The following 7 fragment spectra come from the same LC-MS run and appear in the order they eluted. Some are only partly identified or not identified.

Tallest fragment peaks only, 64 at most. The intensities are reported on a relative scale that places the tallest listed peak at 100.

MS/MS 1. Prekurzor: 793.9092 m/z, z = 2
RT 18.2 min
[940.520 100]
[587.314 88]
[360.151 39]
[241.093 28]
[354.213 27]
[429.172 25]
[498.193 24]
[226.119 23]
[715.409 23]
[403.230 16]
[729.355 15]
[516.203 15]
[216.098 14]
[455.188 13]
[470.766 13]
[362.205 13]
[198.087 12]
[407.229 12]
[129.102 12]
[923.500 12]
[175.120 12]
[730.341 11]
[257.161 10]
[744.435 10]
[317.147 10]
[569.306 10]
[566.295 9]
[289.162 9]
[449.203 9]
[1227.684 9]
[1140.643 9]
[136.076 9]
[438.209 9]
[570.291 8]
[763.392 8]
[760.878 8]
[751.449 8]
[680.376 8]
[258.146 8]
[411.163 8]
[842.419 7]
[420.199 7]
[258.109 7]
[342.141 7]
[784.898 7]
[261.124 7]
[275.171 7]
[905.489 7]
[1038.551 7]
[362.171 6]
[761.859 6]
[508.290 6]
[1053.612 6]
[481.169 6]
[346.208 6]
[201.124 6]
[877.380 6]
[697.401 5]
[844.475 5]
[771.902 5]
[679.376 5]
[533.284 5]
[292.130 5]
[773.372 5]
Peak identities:
| m/z | ion |
|---|---|
| 362.205 | y3 +TNK |
| 587.314 | y5 +PQ |
| 715.409 | y6 +K |
| 940.520 | y8 +PQ |
| 470.766 | y8++ |
| 1053.612 | y9 +I |
| 1140.643 | y10 +S |
| 1227.684 | y11 +S |
| 360.151 | b3 +(+43.01)-SQT |
| 129.102 | y1-H2O |
| 569.306 | y5-H2O |
| 570.291 | y5-NH3 |
| 697.401 | y6-H2O |
| 923.500 | y8-NH3 |
| 241.093 | b2-H2O |
| 342.141 | b3-H2O |
| 429.172 | b4-H2O |
| 516.203 | b5-H2O |
| 784.898 | p-H2O++ |
| 198.087 | int TN-H2O |
| 201.124 | int SI |
| 216.098 | int TN |
| 226.119 | int PQ |
| 257.161 | int QK |
| 317.147 | int QTS |
| 354.213 | int PQK |
| 680.376 | int PQKPQT |
Peptide call: (+43.01)-SQTSSIPQKPQTNK
Conf.: high, 99%
Precursor mass error: -1.4 ppm | Explained intensity: 63% | Cleavages seen: 7 of 13 | Protein: Ubiquitin-associated protein 2-like (UBAP2L, Q14157) | Species: Homo sapiens | Order taken from the database: S1-T3, P7-Q8, P10-Q11, T12-K14

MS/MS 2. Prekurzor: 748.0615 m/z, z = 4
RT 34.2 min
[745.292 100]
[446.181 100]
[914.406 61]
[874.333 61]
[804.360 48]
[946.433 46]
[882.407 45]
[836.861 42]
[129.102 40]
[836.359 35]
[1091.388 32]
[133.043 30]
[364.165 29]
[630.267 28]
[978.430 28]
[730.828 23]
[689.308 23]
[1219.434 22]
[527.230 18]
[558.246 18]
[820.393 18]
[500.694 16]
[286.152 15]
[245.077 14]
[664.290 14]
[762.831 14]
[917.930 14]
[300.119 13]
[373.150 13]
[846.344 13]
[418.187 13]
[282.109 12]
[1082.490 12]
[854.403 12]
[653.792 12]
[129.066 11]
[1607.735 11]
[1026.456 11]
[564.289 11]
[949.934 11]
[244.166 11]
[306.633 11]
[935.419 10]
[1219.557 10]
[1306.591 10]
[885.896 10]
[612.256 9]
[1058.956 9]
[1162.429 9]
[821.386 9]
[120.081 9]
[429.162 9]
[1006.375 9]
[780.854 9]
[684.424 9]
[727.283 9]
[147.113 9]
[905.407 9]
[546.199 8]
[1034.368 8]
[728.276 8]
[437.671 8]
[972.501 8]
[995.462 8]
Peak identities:
| m/z | ion |
|---|---|
| 147.113 | y1 +K |
| 364.165 | y3 +C(+57.02)G |
| 527.230 | y4 +Y |
| 664.290 | y5 +H |
| 820.393 | y6 +R |
| 935.419 | y7 +D |
| 1082.490 | y8 +F |
| 1219.557 | y9 +H |
| 1306.591 | y10 +S |
| 653.792 | y10++ |
| 689.308 | y11++ +A |
| 762.831 | y12++ +M(+15.99) |
| 836.359 | y13++ +F |
| 885.896 | y14++ +V |
| 914.406 | y15++ +G |
| 949.934 | y16++ +A |
| 978.430 | y17++ +G |
| 286.152 | b2 +RE |
| 446.181 | b3 +C(+57.02) |
| 630.267 | b5 +PS |
| 745.292 | b6 +D |
| 373.150 | b6++ |
| 874.333 | b7 +E |
| 437.671 | b7++ |
| 1034.368 | b8 +C(+57.02) |
| 1091.388 | b9 +G |
| 546.199 | b9++ |
| 1162.429 | b10 +A |
| 1219.434 | b11 +G |
| 129.102 | y1-H2O |
| 730.828 | y12-CH4SO++ |
| 804.360 | y13-CH4SO++ |
| 882.407 | y15-CH4SO++ |
| 905.407 | y15-H2O++ |
| 917.930 | y16-CH4SO++ |
| 946.433 | y17-CH4SO++ |
| 429.162 | b3-NH3 |
| 612.256 | b5-H2O |
| 306.633 | b5-H2O++ |
| 727.283 | b6-H2O |
| 728.276 | b6-NH3 |
| 418.187 | a3 |
| 846.344 | a7 |
| 1006.375 | a8 |
| 129.066 | int GA |
| 245.077 | int DE |
| 282.109 | int PSD-H2O |
| 300.119 | int PSD |
| 120.081 | F immonium |
| 133.043 | C(cam) immonium |
| 836.861 | y13++ 13C |
Peptide call: REC(+57.02)PSDEC(+57.02)GAGVFM(+15.99)ASHFDRHYC(+57.02)GK
Conf.: high, 99%
Precursor mass error: +0.3 ppm | Explained intensity: 89% | Cleavages seen: 21 of 24 | Protein: Ubiquitin-ribosomal protein eS31 fusion protein (RPS27A, P62979) | Species: Homo sapiens | Order taken from the database: R1-E2, P4-S5, C23-G24

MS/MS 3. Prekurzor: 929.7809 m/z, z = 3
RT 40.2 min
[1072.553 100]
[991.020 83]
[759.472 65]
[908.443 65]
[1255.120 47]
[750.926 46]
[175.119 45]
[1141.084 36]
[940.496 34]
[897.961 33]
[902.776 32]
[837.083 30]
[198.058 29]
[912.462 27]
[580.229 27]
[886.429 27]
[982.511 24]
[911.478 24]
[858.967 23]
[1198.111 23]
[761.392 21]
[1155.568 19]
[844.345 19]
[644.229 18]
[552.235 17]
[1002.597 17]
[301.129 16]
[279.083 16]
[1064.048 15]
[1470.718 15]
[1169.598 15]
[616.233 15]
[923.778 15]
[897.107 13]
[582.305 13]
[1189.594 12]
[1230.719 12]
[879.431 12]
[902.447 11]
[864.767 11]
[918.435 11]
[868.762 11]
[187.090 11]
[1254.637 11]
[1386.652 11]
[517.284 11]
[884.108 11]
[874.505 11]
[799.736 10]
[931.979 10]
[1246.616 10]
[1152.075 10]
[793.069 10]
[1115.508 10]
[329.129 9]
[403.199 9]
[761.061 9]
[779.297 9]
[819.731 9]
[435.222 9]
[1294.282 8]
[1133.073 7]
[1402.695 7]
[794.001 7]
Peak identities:
| m/z | ion |
|---|---|
| 175.119 | y1 +R |
| 759.472 | y7 |
| 874.505 | y8 +D |
| 1002.597 | y9 +K |
| 1230.719 | y11 +VE |
| 750.926 | y13++ +NR |
| 858.967 | y15++ +SE |
| 940.496 | y16++ +Y |
| 991.020 | y17++ +T |
| 1072.553 | y18++ +Y |
| 1141.084 | y19++ +H |
| 1169.598 | y20++ +G |
| 1198.111 | y21++ +G |
| 1255.120 | y22++ +N |
| 837.083 | y22+++ |
| 279.083 | b2 +M(+15.99)M |
| 644.229 | b6 |
| 931.979 | y16-NH3++ |
| 982.511 | y17-NH3++ |
| 1064.048 | y18-NH3++ |
| 1189.594 | y21-NH3++ |
| 1246.616 | y22-NH3++ |
| 329.129 | b3-CH4SO |
| 580.229 | b6-CH4SO |
| 844.345 | b8-CH4SO |
| 616.233 | a6 |
| 908.443 | p-CH4SO+++ |
| 923.778 | p-H2O+++ |
| 301.129 | int HY |
Peptide call: M(+15.99)MNGGHYTYSENRVEKDGLILTSR
Conf.: low, 60%
Alternatives: MM(+15.99)NGGHYTYSENRVEKDGLILTSR (low, 40%)
Localization is not certain.
Protein: Parkinson disease protein 7 (PARK7, Q99497) | Species: Homo sapiens

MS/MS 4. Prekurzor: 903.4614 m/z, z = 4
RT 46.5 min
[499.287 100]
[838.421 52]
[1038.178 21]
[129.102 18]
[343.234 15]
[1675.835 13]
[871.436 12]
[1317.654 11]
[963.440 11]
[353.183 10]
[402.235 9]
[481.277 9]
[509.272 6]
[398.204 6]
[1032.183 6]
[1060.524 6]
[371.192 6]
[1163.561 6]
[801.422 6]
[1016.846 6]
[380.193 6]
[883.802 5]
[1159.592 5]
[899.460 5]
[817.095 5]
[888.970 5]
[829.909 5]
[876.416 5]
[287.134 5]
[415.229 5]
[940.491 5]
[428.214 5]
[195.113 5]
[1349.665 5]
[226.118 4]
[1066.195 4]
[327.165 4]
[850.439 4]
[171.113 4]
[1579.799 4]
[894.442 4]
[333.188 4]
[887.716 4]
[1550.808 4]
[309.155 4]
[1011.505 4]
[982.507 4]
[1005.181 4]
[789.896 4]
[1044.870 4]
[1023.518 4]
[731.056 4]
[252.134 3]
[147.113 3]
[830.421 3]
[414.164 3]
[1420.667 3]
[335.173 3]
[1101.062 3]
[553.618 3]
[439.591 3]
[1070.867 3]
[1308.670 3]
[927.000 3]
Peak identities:
| m/z | ion |
|---|---|
| 147.113 | y1 +K |
| 402.235 | y4 +PSA |
| 499.287 | y5 +P |
| 876.416 | y8 +FDD |
| 963.440 | y9 +S |
| 1163.561 | y11 +TV |
| 1420.667 | y14 +GEA |
| 871.436 | y24+++ |
| 1066.195 | y29+++ |
| 415.229 | b4 |
| 731.056 | b19+++ |
| 850.439 | b23+++ |
| 1038.178 | b28+++ |
| 129.102 | y1-H2O |
| 481.277 | y5-H2O |
| 398.204 | b4-NH3 |
| 982.507 | b9-NH3 |
| 1023.518 | b18-NH3++ |
| 195.113 | int PP |
| 226.118 | int QP |
| 287.134 | int TGQ |
| 353.183 | int PPSA |
Peptide call: KTGQPM(+15.99)INLYTDRETGKLKGEATVSFDDPPSAK
Conf.: fairly high, 90%
Precursor mass error: +5.0 ppm | Explained intensity: 50% | Cleavages seen: 10 of 32 | Protein: RNA-binding protein FUS (FUS, P35637) | Species: Homo sapiens | Order taken from the database: K1-Q4, P5-L9, Y10-K19, G20-A22, F26-D28, P30-A32

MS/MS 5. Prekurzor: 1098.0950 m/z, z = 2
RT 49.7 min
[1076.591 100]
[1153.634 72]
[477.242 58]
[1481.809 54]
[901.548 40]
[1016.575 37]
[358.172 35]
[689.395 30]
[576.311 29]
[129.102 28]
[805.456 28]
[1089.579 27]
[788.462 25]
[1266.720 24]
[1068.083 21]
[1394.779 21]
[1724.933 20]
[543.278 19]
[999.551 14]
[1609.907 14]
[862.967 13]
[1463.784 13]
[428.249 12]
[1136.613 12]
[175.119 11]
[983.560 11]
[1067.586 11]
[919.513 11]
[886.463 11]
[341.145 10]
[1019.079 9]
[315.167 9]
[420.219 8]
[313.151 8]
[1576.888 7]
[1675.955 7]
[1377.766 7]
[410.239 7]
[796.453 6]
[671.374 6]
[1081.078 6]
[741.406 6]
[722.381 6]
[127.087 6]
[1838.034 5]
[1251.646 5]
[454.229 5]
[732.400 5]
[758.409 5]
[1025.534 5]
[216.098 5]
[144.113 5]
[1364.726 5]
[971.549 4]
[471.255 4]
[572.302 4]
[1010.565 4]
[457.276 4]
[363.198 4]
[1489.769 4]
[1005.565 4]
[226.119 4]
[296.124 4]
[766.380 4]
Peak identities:
| m/z | ion |
|---|---|
| 175.119 | y1 +R |
| 363.198 | y3 +ST |
| 420.219 | y4 +G |
| 477.242 | y5 +G |
| 576.311 | y6 +V |
| 689.395 | y7 +L |
| 788.462 | y8 +V |
| 901.548 | y9 +I |
| 1016.575 | y10 +D |
| 1153.634 | y11 +H |
| 1266.720 | y12 +I |
| 1394.779 | y13 +Q |
| 1481.809 | y14 +S |
| 741.406 | y14++ |
| 1609.907 | y15 +K |
| 805.456 | y15++ |
| 1724.933 | y16 +D |
| 862.967 | y16++ |
| 919.513 | y17++ +L |
| 983.560 | y18++ +K |
| 1019.079 | y19++ +A |
| 358.172 | b3 +(+43.01)-DAK |
| 471.255 | b4 +L |
| 999.551 | y10-NH3 |
| 1136.613 | y11-NH3 |
| 732.400 | y14-H2O++ |
| 796.453 | y15-H2O++ |
| 1010.565 | y19-NH3++ |
| 341.145 | b3-NH3 |
| 454.229 | b4-NH3 |
| 1025.534 | b9-NH3 |
| 1489.769 | b13-NH3 |
| 1089.579 | p-NH3++ |
| 216.098 | int SQ |
| 428.249 | int AKLD |
| 457.276 | int KSQI |
Peptide call: (+43.01)-DAKLDKSQIHDIVLVGGSTR
Conf.: high, 99%
Precursor mass error: +2.2 ppm | Explained intensity: 68% | Cleavages seen: 18 of 19 | Protein: Heat shock cognate 71 kDa protein (HSPA8, P11142) | Species: Homo sapiens | Order taken from the database: S18-T19

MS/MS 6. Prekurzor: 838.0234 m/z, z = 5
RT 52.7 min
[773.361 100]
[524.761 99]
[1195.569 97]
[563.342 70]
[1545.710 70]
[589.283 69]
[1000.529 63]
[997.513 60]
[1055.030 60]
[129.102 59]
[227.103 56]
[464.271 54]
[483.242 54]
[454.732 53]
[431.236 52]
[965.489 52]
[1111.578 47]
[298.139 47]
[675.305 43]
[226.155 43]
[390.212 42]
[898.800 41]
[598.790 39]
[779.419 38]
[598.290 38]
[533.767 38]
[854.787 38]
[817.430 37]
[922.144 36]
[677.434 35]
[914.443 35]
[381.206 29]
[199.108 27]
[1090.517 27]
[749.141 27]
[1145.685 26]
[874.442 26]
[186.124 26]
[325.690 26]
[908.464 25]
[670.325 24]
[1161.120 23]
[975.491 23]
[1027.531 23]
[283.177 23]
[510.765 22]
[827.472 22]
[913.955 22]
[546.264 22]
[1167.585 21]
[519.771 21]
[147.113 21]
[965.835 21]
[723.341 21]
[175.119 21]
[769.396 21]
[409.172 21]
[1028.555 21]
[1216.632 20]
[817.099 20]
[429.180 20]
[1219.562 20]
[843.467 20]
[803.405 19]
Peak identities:
| m/z | ion |
|---|---|
| 175.119 | y1 +R |
| 431.236 | y4 +AAN |
| 546.264 | y5 +D |
| 675.305 | y6 +E |
| 803.405 | y7 +K |
| 874.442 | y8 +A |
| 975.491 | y9 +T |
| 1090.517 | y10 +D |
| 1219.562 | y11 +E |
| 1545.710 | y15 |
| 773.361 | y15++ |
| 913.955 | y18++ +PAL |
| 1055.030 | y21++ +GPK |
| 1111.578 | y22++ +L |
| 1161.120 | y23++ +V |
| 817.099 | y24+++ +Q |
| 854.787 | y25+++ +L |
| 922.144 | y27+++ +AM |
| 997.513 | y29+++ +PE |
| 464.271 | b4 |
| 563.342 | b5 +V |
| 325.690 | b6++ +S |
| 779.419 | b7 +E |
| 390.212 | b7++ |
| 908.464 | b8 +E |
| 454.732 | b8++ |
| 965.489 | b9 +G |
| 483.242 | b9++ |
| 533.767 | b10++ +T |
| 1195.569 | b11 +E |
| 598.290 | b11++ |
| 1216.632 | y24-NH3++ |
| 381.206 | b7-H2O++ |
| 524.761 | b10-H2O++ |
| 589.283 | b11-H2O++ |
| 199.108 | int EP-CO |
| 226.155 | int PK |
| 227.103 | int EP |
| 283.177 | int GPK |
| 298.139 | int PEA |
| 429.180 | int PEAM |
| 670.325 | int PEAMLQ |
| 598.790 | b11++ 13C |
| 817.430 | y24+++ 13C |
Peptide call: ARVHVSEEGTEPEAMLQVLGPKPALPAGTEDTAKEDAANR with an M+1 precursor
Conf.: fairly high, 90%
Explained intensity: 77% | Cleavages seen: 25 of 39 | Protein: Gelsolin (GSN, P06396) | Species: Homo sapiens | Order taken from the database: A1-H4, P12-E13, A14-M15, G20-K22, P23-L25, P26-T29, A37-N39

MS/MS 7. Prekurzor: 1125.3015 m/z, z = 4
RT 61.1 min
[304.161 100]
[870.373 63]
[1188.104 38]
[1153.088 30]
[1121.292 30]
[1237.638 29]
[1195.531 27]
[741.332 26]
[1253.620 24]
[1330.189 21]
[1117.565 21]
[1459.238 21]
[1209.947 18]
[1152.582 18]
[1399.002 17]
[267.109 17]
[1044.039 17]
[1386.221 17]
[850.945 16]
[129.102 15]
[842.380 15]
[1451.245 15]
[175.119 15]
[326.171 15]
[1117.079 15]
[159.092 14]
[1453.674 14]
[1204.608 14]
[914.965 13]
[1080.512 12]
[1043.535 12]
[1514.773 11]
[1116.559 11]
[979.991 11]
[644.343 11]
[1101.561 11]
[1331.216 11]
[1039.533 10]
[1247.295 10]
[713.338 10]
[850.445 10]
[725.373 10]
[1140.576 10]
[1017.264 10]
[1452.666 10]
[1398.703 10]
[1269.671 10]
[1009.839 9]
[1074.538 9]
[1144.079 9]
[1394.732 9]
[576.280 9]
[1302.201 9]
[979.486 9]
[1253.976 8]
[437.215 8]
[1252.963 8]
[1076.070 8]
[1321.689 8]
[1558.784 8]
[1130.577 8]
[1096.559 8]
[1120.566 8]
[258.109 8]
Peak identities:
| m/z | ion |
|---|---|
| 175.119 | y1 +R |
| 304.161 | y2 +E |
| 725.373 | y12++ |
| 850.445 | y14++ +HI |
| 914.965 | y15++ +E |
| 979.486 | y16++ +E |
| 1043.535 | y17++ +K |
| 1117.079 | y18++ +F |
| 1152.582 | y19++ +A |
| 1188.104 | y20++ +A |
| 1237.638 | y21++ +V |
| 1330.189 | y23++ +GK |
| 1394.732 | y24++ +E |
| 1459.238 | y25++ +E |
| 1558.784 | y27++ +AQ |
| 1039.533 | y27+++ |
| 1101.561 | y28+++ +W |
| 1209.947 | y31+++ +PLD |
| 1252.963 | y32+++ +E |
| 741.332 | b7 |
| 870.373 | b8 +E |
| 1080.512 | b10 +PL |
| 1195.531 | b11 +D |
| 1452.666 | b13 +WA |
| 1398.703 | b37+++ |
| 1144.079 | y19-NH3++ |
| 1321.689 | y23-NH3++ |
| 1386.221 | y24-NH3++ |
| 1514.773 | y26-NH3++ |
| 713.338 | a7 |
| 842.380 | a8 |
| 1120.566 | p-H2O++++ |
| 258.109 | int QE |
| 267.109 | int HE |
| 326.171 | int PLD |
| 437.215 | int GLHE |
| 159.092 | W immonium |
| 850.945 | y14++ 13C |
| 979.991 | y16++ 13C |
| 1044.039 | y17++ 13C |
| 1153.088 | y19++ 13C |
| 1453.674 | b13 13C |
Peptide call: FGNDGLHEPLDWAQEEGKVAAFKEEHIYPTIIGTERDER with an M+1 precursor
Conf.: fairly high, 90%
Explained intensity: 73% | Cleavages seen: 20 of 38 | Protein: Pseudouridylate synthase 1 homolog (PUS1, Q9Y606) | Species: Homo sapiens | Order taken from the database: F1-H7, P9-L10, G17-K18, H26-I27, Y28-D37

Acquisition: Sample: Homo sapiens. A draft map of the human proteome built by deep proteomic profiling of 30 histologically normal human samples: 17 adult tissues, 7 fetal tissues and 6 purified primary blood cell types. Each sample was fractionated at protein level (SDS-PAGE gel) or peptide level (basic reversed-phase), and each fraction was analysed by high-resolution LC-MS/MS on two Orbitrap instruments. Enzyme used for proteolysis: trypsin. The peptide ions were fragmented by HCD.